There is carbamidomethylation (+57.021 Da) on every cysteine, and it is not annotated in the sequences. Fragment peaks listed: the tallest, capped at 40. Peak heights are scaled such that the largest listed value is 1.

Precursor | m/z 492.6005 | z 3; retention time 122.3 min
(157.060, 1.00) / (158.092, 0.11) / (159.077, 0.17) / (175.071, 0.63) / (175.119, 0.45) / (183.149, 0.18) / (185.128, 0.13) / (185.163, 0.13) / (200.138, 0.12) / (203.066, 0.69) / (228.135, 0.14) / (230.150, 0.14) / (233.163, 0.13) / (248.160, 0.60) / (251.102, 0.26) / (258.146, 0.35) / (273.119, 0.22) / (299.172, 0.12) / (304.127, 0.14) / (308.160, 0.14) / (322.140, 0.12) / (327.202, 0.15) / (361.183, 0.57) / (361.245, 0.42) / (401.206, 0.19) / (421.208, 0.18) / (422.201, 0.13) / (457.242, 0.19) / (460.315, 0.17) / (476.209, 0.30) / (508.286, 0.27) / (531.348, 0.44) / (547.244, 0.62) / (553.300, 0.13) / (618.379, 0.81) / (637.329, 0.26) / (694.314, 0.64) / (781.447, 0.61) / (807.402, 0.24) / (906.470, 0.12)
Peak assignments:
  694.31 y6
  547.24 y5
  361.18 y3
  175.12 y1
  476.21 y4
  807.40 y7
  273.12 b3
  457.24 b5
  159.08 b2
  553.30 b6-NH3
  299.17 internal ANI
  906.47 y8
  158.09 y1-NH3
Top candidate: SANIALVLFADGER
Assignment confidence: 0.99
Calculated monoisotopic mass: 1474.7780 Da; Precursor error: +1.1 ppm; Matched intensity: 31%; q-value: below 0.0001; Order not fixed by the main ion series: S1-A2, I4-A5, G12-E13

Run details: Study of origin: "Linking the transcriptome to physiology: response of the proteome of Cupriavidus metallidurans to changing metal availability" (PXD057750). This sample is of Cupriavidus metallidurans CH34 origin. Proteins were proteolysed with trypsin. Data were collected with HCD fragmentation on Orbitrap Exploris 480.